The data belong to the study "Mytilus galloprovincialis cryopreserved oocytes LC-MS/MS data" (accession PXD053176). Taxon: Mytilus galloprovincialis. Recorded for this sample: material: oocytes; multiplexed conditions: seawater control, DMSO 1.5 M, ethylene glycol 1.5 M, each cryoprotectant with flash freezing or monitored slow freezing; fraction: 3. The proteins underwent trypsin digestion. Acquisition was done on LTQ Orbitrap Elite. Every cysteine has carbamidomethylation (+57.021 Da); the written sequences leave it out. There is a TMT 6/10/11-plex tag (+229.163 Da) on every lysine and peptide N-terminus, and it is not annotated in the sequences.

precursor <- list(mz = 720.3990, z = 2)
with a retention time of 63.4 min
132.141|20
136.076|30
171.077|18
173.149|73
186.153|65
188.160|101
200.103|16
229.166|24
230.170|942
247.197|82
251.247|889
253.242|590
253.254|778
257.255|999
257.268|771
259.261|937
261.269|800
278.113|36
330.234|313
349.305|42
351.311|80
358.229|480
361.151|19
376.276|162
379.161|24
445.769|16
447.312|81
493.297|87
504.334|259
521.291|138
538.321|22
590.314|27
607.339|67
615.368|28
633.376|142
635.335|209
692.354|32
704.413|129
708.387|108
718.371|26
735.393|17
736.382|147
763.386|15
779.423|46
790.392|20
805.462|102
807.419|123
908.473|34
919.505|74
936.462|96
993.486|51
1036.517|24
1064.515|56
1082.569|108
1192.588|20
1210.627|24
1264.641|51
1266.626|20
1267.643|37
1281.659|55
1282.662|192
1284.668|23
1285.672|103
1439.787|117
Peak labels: 376.276 y1, 447.312 y2, 504.334 y3, 633.376 y4, 704.413 y5, 805.462 y6, 919.505 y7, 1082.569 y8, 358.229 b1, 521.291 b2, 635.335 b3, 736.382 b4, 807.419 b5, 936.462 b6, 993.486 b7, 1064.515 b8, 615.368 y4-H2O, 718.371 b4-H2O, 790.392 b5-NH3, 330.234 a1, 493.297 a2, 607.339 a3, 708.387 a4, 779.423 a5, 908.473 a6, 1439.787 precursor, 361.151 internal YNT-H2O, 379.161 internal YNT, 136.076 immonium Y, 230.170 whole tag
Top hit: QYNTAEGAK (0.99)
Modified residues: only the fixed ones
Formula: C57[13C]8H104N14[15N]2O20
Source protein: Microtubule-associated protein 1 light chain (MGAL_10B024549, A0A8B6EQU4)
Location: 5-13
Species: Mytilus galloprovincialis
Stretches of unproven order: none